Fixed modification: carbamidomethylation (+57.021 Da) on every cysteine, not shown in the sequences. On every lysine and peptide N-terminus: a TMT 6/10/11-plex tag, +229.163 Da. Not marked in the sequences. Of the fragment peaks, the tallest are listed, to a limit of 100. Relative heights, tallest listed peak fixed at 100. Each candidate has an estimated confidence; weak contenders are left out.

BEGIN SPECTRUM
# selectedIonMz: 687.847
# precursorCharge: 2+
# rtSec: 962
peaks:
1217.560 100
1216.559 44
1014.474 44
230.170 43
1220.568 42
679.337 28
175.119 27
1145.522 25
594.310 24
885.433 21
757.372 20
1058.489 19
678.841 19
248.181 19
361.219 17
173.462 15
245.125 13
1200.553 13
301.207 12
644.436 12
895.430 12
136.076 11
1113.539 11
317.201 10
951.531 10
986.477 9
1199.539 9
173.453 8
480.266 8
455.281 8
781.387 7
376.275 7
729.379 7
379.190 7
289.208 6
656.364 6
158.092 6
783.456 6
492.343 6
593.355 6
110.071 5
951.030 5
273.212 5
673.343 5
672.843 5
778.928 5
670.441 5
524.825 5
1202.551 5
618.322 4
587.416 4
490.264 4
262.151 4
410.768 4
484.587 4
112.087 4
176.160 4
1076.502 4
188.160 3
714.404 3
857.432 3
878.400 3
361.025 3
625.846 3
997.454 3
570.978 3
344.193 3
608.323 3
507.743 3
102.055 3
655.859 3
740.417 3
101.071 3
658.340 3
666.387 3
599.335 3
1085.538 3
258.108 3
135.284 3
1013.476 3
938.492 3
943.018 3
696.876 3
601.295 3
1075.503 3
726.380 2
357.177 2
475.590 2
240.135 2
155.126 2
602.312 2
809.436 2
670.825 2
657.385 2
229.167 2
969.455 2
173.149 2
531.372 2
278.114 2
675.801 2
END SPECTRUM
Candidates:
- SYNYQEVSR [very strong]
Modifications: only the fixed ones; Chemical formula: C57[13C]4H92N15[15N]O20; Bond coverage: 8 of 8; Protein match: SID1 transmembrane family member 1 (SIDT1, Q9NXL6); Protein positions: 119-127; Protein's organism: Homo sapiens; Precursor neutral mass: 1373.679 Da; Residues whose order the peaks leave open: none
Ion assignments: 101.071 -> imm(Q), 102.055 -> imm(E), 112.087 -> imm(R-17), 136.076 -> imm(Y), 158.092 -> y_1-17, 175.119 -> y_1, 230.170 -> tag ion, 245.125 -> y_2-17, 262.151 -> y_2, 289.208 -> a_1, 317.201 -> b_1, 344.193 -> y_3-17, 357.177 -> internal-QEV, 361.219 -> y_3, 480.266 -> b_2, 490.264 -> y_4, 594.310 -> b_3, 601.295 -> y_5-17, 618.322 -> y_5, 678.841 -> p-18^2+, 679.337 -> p-17^2+, 729.379 -> a_4, 757.372 -> b_4, 781.387 -> y_6, 857.432 -> a_5, 878.400 -> y_7-17, 885.433 -> b_5, 895.430 -> y_7, 986.477 -> a_6, 997.454 -> b_6-17, 1014.474 -> b_6, 1058.489 -> y_8, 1113.539 -> b_7

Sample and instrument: The sample was prepared from Homo sapiens. Sample conditions: material: sperm from semen; clinical group: normal. Digestion was done with trypsin. Instrument: Orbitrap Fusion (fragmentation by HCD).